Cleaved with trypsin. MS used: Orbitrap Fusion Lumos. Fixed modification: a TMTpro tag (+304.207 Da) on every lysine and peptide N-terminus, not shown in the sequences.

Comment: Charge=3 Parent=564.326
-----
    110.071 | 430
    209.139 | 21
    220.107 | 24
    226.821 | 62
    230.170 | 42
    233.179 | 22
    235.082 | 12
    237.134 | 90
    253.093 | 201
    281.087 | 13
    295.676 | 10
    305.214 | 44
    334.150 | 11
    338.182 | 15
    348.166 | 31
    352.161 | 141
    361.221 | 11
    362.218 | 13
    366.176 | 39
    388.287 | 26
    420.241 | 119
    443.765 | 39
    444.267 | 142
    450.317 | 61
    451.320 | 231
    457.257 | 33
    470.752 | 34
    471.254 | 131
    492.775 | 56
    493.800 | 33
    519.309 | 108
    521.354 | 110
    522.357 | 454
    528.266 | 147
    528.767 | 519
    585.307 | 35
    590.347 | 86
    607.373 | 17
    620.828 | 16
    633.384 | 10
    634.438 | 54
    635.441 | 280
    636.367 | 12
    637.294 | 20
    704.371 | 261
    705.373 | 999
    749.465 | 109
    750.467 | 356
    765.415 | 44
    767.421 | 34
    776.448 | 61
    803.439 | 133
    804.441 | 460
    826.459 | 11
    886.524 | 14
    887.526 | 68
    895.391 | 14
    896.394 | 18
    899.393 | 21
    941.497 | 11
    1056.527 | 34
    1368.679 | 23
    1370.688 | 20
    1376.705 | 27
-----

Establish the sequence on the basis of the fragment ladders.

In neutral form, the 3+ precursor at m/z 564.326 has a mass of 1689.956 Da.

From a start of water plus a proton (19.018), the y ions read from the C-terminal end:
y1 451.320: +432.302 = K(+304.21)
y2 522.357: +71.037 = A
y3 635.441: +113.084 = L/I
y4 750.467: +115.026 = D
y5 887.526: +137.059 = H
Taking the last y ion from MH+ leaves 803.44 = a stretch of undetermined residues

Reading the b ions from the N-terminus, with a proton (1.007) as the start:
b1 420.241: +419.234 = D with the terminal +304.21
b2 519.309: +99.068 = V
b3 590.347: +71.038 = A
b4 705.373: +115.026 = D
b5 804.441: +99.068 = V
b6 941.497: +137.056 = H
b7 1056.527: +115.030 = D
Last b -> MH+ - H2O (whole peptide): 616.43 = a stretch of undetermined residues

Record: peptide DVADVHDIAK, matched; mass 1689.955 Da, calculated. These steps cannot tell L from I.

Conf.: near certain
Labelled peaks: b4 = 705.373; b7++ = 528.767; b5 = 804.441; y2 = 522.357; imm H = 110.071; y4 = 750.467; y3 = 635.441; y1 = 451.320; int. HD = 253.093; y5++ = 444.267; int. DVH = 352.161; b6++ = 471.254; b1 = 420.241; b2 = 519.309; int. VH = 237.134; b3 = 590.347; y5 = 887.526; a5 = 776.448; cleaved tag = 305.214; int. HDI = 366.176; b8++ = 585.307; b7 = 1056.527; y6++ = 493.800; int. VH-CO = 209.139; b9++ = 620.828; y9++ = 636.367; b6 = 941.497